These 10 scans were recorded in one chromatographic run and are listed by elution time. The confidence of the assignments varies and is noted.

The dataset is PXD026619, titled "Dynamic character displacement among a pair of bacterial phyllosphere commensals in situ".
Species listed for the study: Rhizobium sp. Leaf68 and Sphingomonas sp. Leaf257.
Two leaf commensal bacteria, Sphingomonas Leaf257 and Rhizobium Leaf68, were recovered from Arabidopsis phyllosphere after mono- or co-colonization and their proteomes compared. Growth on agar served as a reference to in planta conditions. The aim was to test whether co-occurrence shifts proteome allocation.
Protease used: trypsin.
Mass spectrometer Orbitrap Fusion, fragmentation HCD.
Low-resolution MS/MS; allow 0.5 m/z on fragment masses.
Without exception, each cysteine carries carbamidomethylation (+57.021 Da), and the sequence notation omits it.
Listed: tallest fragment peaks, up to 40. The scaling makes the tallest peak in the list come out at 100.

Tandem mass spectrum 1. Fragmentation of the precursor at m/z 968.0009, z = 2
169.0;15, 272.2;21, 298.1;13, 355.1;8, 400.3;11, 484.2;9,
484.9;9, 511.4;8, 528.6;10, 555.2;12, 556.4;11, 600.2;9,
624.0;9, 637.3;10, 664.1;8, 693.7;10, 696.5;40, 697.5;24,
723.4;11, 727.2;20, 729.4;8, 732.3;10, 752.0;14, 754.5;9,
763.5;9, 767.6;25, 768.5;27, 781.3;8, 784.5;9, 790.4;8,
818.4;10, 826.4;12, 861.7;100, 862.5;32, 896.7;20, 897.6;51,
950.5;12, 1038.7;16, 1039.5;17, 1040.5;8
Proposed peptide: no peptide assigned

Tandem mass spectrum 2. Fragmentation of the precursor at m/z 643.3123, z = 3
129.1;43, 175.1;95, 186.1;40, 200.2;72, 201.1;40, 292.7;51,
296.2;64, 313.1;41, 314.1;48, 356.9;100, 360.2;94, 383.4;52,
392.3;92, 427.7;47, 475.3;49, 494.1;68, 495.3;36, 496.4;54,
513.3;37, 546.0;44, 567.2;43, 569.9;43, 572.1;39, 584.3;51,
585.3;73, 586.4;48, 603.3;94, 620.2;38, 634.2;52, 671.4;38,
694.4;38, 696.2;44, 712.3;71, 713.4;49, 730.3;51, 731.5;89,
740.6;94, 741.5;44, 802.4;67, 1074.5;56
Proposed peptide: QALAEAQAASGQAQQN(+0.98)GQR
Reliability: 0.98
Fragment annotation:
129.1;43 <?>, 175.1;95 <y1>, 186.1;40 <?>, 200.2;72 <b2>, 201.1;40 <?>, 292.7;51 <?>,
296.2;64 <?>, 313.1;41 <b3>, 314.1;48 <?>, 356.9;100 <?>, 360.2;94 <y3>, 383.4;52 <?>,
392.3;92 <?>, 427.7;47 <b9 2+>, 475.3;49 <y4>, 494.1;68 <y9 2+>, 495.3;36 <?>, 496.4;54 <?>,
513.3;37 <b5>, 546.0;44 <?>, 567.2;43 <?>, 569.9;43 <?>, 572.1;39 <?>, 584.3;51 <b6>,
585.3;73 <y5-H2O>, 586.4;48 <?>, 603.3;94 <y5>, 620.2;38 <?>, 634.2;52 <?>, 671.4;38 <?>,
694.4;38 <b7-H2O>, 696.2;44 <?>, 712.3;71 <b7>, 713.4;49 <?>, 730.3;51 <?>, 731.5;89 <y6>,
740.6;94 <?>, 741.5;44 <?>, 802.4;67 <y7>, 1074.5;56 <y10>

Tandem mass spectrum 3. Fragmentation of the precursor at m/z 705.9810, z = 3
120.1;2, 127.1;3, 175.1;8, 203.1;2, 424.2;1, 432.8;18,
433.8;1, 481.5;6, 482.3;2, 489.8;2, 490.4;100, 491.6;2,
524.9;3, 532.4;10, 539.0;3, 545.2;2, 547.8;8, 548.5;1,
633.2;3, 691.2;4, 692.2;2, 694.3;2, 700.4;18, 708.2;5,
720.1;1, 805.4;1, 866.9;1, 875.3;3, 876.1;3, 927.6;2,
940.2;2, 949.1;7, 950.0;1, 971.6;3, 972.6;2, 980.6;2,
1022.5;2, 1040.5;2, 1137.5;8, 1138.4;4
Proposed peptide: AMFGDRTNEN(+0.98)DRYGQANR
Reliability: 0.40
Could also be: something else (0.60)
Fragment annotation:
120.1;2 <imm. F>, 127.1;3 <?>, 175.1;8 <?>, 203.1;2 <b2>, 424.2;1 <?>, 432.8;18 <y7 2+>,
433.8;1 <?>, 481.5;6 <?>, 482.3;2 <?>, 489.8;2 <?>, 490.4;100 <y8 2+>, 491.6;2 <?>,
524.9;3 <?>, 532.4;10 <y13 3+>, 539.0;3 <?>, 545.2;2 <y5>, 547.8;8 <y9 2+>, 548.5;1 <?>,
633.2;3 <?>, 691.2;4 <?>, 692.2;2 <?>, 694.3;2 <?>, 700.4;18 <parent-H2O 3+>, 708.2;5 <y6>,
720.1;1 <?>, 805.4;1 <?>, 866.9;1 <?>, 875.3;3 <?>, 876.1;3 <?>, 927.6;2 <?>,
940.2;2 <?>, 949.1;7 <?>, 950.0;1 <?>, 971.6;3 <b17 2+>, 972.6;2 <?>, 980.6;2 <?>,
1022.5;2 <b9>, 1040.5;2 <?>, 1137.5;8 <b10>, 1138.4;4 <b10 13C>

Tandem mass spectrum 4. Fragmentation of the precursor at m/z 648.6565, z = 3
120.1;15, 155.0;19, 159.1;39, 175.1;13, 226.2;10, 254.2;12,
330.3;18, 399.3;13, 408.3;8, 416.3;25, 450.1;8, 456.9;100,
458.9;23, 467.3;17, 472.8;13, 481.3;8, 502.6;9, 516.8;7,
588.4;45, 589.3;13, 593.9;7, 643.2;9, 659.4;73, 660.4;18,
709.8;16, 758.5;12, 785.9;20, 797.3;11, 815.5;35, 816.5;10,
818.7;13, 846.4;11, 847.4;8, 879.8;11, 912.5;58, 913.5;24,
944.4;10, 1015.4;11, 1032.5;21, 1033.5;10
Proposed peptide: WN(+0.98)NFHNFAPGVAGDLKR
Reliability: 0.40
Could also be: WNN(+0.98)FHNFAPGVAGDLKR (0.40); WNNFHN(+0.98)FAPGVAGDLKR (0.20)
Too few site-determining ions to place the modification firmly.
Fragment annotation for the leading candidate:
120.1;15 <imm. F>, 155.0;19 <?>, 159.1;39 <imm. W>, 175.1;13 <y1>, 226.2;10 <?>, 254.2;12 <?>,
330.3;18 <y6 2+>, 399.3;13 <y3-NH3 or y8-H2O 2+>, 408.3;8 <y8 2+>, 416.3;25 <y3 or b3>, 450.1;8 <?>, 456.9;100 <y9 2+>,
458.9;23 <?>, 467.3;17 <?>, 472.8;13 <?>, 481.3;8 <b7 2+>, 502.6;9 <?>, 516.8;7 <b8 2+>,
588.4;45 <y5>, 589.3;13 <y5 13C>, 593.9;7 <b10 2+>, 643.2;9 <?>, 659.4;73 <y6>, 660.4;18 <y6 13C>,
709.8;16 <?>, 758.5;12 <y7>, 785.9;20 <?>, 797.3;11 <b6-NH3>, 815.5;35 <y8>, 816.5;10 <y8 13C>,
818.7;13 <?>, 846.4;11 <?>, 847.4;8 <?>, 879.8;11 <y16 2+>, 912.5;58 <y9>, 913.5;24 <y9 13C>,
944.4;10 <b7-NH3>, 1015.4;11 <b8-NH3>, 1032.5;21 <b8>, 1033.5;10 <b8 13C>

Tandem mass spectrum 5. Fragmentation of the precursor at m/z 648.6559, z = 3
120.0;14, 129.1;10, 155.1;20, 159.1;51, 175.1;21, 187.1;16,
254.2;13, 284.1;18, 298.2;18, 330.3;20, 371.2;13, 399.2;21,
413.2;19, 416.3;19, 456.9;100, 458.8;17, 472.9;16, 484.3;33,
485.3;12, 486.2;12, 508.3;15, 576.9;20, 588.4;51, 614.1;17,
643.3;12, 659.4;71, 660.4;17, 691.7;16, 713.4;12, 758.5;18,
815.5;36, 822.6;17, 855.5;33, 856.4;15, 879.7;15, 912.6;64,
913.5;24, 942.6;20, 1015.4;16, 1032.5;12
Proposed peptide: WNNFHN(+0.98)FAPGVAGDLKR
Reliability: 0.55
Could also be: WNN(+0.98)FHNFAPGVAGDLKR (0.35)
Too few site-determining ions to place the modification firmly.
Fragment annotation for the leading candidate:
120.0;14 <imm. F>, 129.1;10 <?>, 155.1;20 <?>, 159.1;51 <imm. W>, 175.1;21 <y1>, 187.1;16 <?>,
254.2;13 <?>, 284.1;18 <b2-NH3>, 298.2;18 <?>, 330.3;20 <y6 2+>, 371.2;13 <?>, 399.2;21 <?>,
413.2;19 <?>, 416.3;19 <y3>, 456.9;100 <y9 2+>, 458.8;17 <?>, 472.9;16 <?>, 484.3;33 <?>,
485.3;12 <?>, 486.2;12 <?>, 508.3;15 <?>, 576.9;20 <?>, 588.4;51 <y5>, 614.1;17 <?>,
643.3;12 <b11 2+>, 659.4;71 <y6>, 660.4;17 <y6 13C>, 691.7;16 <y13 2+>, 713.4;12 <?>, 758.5;18 <y7>,
815.5;36 <y8>, 822.6;17 <y15 2+>, 855.5;33 <?>, 856.4;15 <?>, 879.7;15 <y16 2+>, 912.6;64 <y9>,
913.5;24 <y9 13C>, 942.6;20 <?>, 1015.4;16 <b8-NH3>, 1032.5;12 <b8>

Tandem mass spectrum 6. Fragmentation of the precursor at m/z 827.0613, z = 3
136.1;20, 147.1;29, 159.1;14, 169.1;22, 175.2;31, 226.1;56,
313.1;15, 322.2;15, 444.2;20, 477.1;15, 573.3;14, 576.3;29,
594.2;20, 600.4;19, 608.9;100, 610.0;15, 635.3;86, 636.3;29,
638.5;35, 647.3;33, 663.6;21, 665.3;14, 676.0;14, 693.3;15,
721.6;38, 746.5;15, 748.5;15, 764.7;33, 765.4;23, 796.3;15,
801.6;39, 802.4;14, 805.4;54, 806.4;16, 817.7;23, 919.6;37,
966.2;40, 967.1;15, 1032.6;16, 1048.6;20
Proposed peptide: VSYEDVAWSPQPAENGIGQQFR at M+1
Reliability: 0.98
Fragment annotation:
136.1;20 <imm. Y>, 147.1;29 <?>, 159.1;14 <imm. W>, 169.1;22 <b2-H2O>, 175.2;31 <y1>, 226.1;56 <?>,
313.1;15 <?>, 322.2;15 <y2>, 444.2;20 <?>, 477.1;15 <?>, 573.3;14 <?>, 576.3;29 <b5-H2O>,
594.2;20 <b5>, 600.4;19 <?>, 608.9;100 <y11 2+>, 610.0;15 <?>, 635.3;86 <y5>, 636.3;29 <y5 13C>,
638.5;35 <?>, 647.3;33 <?>, 663.6;21 <?>, 665.3;14 <?>, 676.0;14 <?>, 693.3;15 <b6>,
721.6;38 <y13 2+>, 746.5;15 <?>, 748.5;15 <y6>, 764.7;33 <y14 2+>, 765.4;23 <?>, 796.3;15 <?>,
801.6;39 <?>, 802.4;14 <?>, 805.4;54 <y7>, 806.4;16 <y7 13C>, 817.7;23 <?>, 919.6;37 <y8>,
966.2;40 <?>, 967.1;15 <?>, 1032.6;16 <?>, 1048.6;20 <y9>

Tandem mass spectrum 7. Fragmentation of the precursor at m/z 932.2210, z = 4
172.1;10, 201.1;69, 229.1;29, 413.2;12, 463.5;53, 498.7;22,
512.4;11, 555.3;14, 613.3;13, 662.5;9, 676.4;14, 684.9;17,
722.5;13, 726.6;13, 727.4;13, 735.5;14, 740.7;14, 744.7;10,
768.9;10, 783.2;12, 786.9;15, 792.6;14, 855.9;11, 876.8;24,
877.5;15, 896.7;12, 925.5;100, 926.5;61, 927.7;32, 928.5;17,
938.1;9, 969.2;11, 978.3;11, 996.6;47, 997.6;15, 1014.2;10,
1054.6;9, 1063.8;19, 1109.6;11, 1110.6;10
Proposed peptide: DLNGDGDLLDRTTTIGNTTTN(+0.98)GGVTLLAPSQTVTHR
Reliability: 0.65
Could also be: DLN(+0.98)GDGDLLDRTTTIGNTTTNGGVTLLAPSQTVTHR (0.10); something else (0.25)
Too few site-determining ions to place the modification firmly.
Fragment annotation for the leading candidate:
172.1;10 <?>, 201.1;69 <a2>, 229.1;29 <b2>, 413.2;12 <y3>, 463.5;53 <y8 2+>, 498.7;22 <y9 2+>,
512.4;11 <y4>, 555.3;14 <y10 2+ or b6-NH3>, 613.3;13 <y5>, 662.5;9 <y12 2+>, 676.4;14 <?>, 684.9;17 <?>,
722.5;13 <?>, 726.6;13 <?>, 727.4;13 <?>, 735.5;14 <?>, 740.7;14 <y14 2+>, 744.7;10 <b14 2+>,
768.9;10 <y15 2+>, 783.2;12 <b8-NH3>, 786.9;15 <?>, 792.6;14 <?>, 855.9;11 <?>, 876.8;24 <?>,
877.5;15 <?>, 896.7;12 <?>, 925.5;100 <y8>, 926.5;61 <y8 13C>, 927.7;32 <?>, 928.5;17 <?>,
938.1;9 <?>, 969.2;11 <y19-H2O 2+>, 978.3;11 <y19 2+>, 996.6;47 <y9>, 997.6;15 <y9 13C>, 1014.2;10 <y29 3+>,
1054.6;9 <y21-H2O 2+>, 1063.8;19 <y21 2+>, 1109.6;11 <y10>, 1110.6;10 <y10 13C>

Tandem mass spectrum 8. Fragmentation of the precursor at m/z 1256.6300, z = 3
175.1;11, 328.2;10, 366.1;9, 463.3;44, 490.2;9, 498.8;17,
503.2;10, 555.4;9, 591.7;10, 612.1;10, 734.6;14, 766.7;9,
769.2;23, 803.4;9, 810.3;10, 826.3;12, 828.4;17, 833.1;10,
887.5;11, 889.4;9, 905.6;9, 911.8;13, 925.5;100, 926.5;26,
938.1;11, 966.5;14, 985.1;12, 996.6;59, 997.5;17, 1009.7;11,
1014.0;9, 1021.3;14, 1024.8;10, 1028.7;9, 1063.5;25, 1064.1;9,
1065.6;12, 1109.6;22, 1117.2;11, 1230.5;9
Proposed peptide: unassigned

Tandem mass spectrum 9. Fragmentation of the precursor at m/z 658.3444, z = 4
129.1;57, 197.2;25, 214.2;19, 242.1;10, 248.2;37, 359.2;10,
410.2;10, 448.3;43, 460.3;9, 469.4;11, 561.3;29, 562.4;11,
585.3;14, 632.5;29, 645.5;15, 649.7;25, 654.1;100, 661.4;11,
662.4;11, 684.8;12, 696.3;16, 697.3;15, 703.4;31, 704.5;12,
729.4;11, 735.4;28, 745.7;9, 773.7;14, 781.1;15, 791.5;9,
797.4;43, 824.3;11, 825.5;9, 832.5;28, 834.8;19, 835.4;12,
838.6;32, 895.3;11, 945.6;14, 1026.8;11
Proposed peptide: QLADNGDKVD(+14.02)ASLKSEIEAAIAETK
Reliability: 0.50
Could also be: QLADNGDK(+14.02)VDASLKSEIEAAIAETK (0.20); QLADNGD(+14.02)KVDASLKSEIEAAIAETK (0.10); something else (0.20)
Too few site-determining ions to place the modification firmly.
Fragment annotation for the leading candidate:
129.1;57 <y1-H2O>, 197.2;25 <?>, 214.2;19 <a2>, 242.1;10 <b2>, 248.2;37 <y2>, 359.2;10 <?>,
410.2;10 <b4-H2O>, 448.3;43 <y4>, 460.3;9 <?>, 469.4;11 <?>, 561.3;29 <y5>, 562.4;11 <y5 13C>,
585.3;14 <?>, 632.5;29 <y6>, 645.5;15 <y12 2+>, 649.7;25 <?>, 654.1;100 <parent-H2O 4+>, 661.4;11 <?>,
662.4;11 <?>, 684.8;12 <?>, 696.3;16 <b7-H2O>, 697.3;15 <?>, 703.4;31 <y7>, 704.5;12 <y7 13C>,
729.4;11 <?>, 735.4;28 <b14 2+ or y21 3+>, 745.7;9 <y14 2+>, 773.7;14 <y22 3+>, 781.1;15 <y15 2+>, 791.5;9 <?>,
797.4;43 <y23 3+>, 824.3;11 <b8-H2O>, 825.5;9 <?>, 832.5;28 <y8>, 834.8;19 <?>, 835.4;12 <?>,
838.6;32 <?>, 895.3;11 <y17 2+>, 945.6;14 <y9>, 1026.8;11 <?>

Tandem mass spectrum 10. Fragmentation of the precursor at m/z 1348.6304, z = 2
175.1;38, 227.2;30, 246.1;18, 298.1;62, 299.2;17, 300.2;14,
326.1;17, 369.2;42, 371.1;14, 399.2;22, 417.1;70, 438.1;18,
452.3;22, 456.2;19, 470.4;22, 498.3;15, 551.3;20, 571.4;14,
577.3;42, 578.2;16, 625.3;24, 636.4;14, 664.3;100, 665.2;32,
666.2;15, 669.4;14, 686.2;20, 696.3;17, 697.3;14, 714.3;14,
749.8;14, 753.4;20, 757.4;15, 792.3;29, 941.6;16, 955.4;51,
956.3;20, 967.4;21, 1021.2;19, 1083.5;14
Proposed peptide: SDITPEAASILDN(+0.98)AITQYQSCGNAR
Reliability: 0.75
Could also be: SDITPEAASILDNAITQYQSCGNAR at M+1 (0.05); something else (0.20)
Fragment annotation for the leading candidate:
175.1;38 <y1>, 227.2;30 <?>, 246.1;18 <y2>, 298.1;62 <b3-H2O>, 299.2;17 <?>, 300.2;14 <?>,
326.1;17 <?>, 369.2;42 <?>, 371.1;14 <?>, 399.2;22 <b4-H2O or y4-H2O>, 417.1;70 <y4 or b4>, 438.1;18 <?>,
452.3;22 <?>, 456.2;19 <?>, 470.4;22 <?>, 498.3;15 <?>, 551.3;20 <?>, 571.4;14 <?>,
577.3;42 <y5>, 578.2;16 <y5 13C>, 625.3;24 <b6-H2O>, 636.4;14 <?>, 664.3;100 <y6>, 665.2;32 <y6 13C>,
666.2;15 <?>, 669.4;14 <?>, 686.2;20 <?>, 696.3;17 <b7-H2O>, 697.3;14 <?>, 714.3;14 <b7>,
749.8;14 <?>, 753.4;20 <?>, 757.4;15 <a8>, 792.3;29 <y7>, 941.6;16 <?>, 955.4;51 <y8>,
956.3;20 <y8 13C>, 967.4;21 <b10-H2O>, 1021.2;19 <?>, 1083.5;14 <y9>